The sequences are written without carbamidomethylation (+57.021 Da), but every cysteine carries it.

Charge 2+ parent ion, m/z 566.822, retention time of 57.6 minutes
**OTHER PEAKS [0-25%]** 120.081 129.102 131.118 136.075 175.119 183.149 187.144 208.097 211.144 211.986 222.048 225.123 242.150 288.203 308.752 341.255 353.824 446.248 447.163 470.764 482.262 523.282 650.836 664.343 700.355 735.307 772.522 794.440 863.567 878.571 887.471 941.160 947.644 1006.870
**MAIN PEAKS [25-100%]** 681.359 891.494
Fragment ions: 175.119 (y1); 288.203 (y2); 681.359 (y5); 794.440 (y6); 891.494 (y7); 446.248 (y7(2+)); 242.150 (b2); 225.123 (b2-NH3); 183.149 (internal PL-CO); 211.144 (internal PL); 136.075 (imm Y)
Proposed sequence: LQPLYETLR
Estimated probability: 99%
Theoretical neutral mass: 1131.6288 Da
Explained intensity: 57%
Bond coverage: 5 of 8
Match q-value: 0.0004
Measured neutral mass: 1131.629 Da
Order not fixed by the main ion series: L1-Q2, Y5-T7

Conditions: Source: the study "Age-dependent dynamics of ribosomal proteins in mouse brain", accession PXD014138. Species of origin: Mus musculus. Conditions of this sample: strain: CD-1 IGS. The proteins underwent trypsin digestion. What were the spectra measured on? Orbitrap Fusion.